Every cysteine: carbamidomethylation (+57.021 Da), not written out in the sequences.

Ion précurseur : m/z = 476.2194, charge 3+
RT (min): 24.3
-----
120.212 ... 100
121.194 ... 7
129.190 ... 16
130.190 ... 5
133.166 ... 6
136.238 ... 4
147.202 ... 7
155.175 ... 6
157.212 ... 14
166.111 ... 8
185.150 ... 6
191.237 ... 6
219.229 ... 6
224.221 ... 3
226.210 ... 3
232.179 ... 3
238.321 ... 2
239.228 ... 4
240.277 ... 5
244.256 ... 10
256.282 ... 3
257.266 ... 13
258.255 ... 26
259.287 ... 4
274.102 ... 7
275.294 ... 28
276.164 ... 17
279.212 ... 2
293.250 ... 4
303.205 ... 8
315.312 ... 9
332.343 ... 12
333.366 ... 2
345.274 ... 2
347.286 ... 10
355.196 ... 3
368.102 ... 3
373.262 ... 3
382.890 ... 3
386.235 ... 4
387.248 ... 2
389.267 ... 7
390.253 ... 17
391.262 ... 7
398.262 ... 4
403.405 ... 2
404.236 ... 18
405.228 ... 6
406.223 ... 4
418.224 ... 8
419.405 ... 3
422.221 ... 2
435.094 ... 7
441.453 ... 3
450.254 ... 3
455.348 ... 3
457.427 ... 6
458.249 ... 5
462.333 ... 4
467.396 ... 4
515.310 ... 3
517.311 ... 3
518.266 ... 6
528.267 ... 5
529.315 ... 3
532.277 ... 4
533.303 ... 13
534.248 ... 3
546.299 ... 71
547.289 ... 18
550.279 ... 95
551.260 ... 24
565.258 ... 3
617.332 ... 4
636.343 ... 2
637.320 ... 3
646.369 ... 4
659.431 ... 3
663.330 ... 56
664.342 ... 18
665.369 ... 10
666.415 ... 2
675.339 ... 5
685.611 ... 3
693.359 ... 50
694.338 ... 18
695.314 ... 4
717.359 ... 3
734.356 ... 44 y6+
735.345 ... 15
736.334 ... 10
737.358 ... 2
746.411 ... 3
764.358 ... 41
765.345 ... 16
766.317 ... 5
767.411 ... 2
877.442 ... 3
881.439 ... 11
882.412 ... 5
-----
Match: KDCAAFAICDQK (60%)

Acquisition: Sample conditions: run type: standard. The fragmentation method was HCD. These are synthetic peptides, not a digest.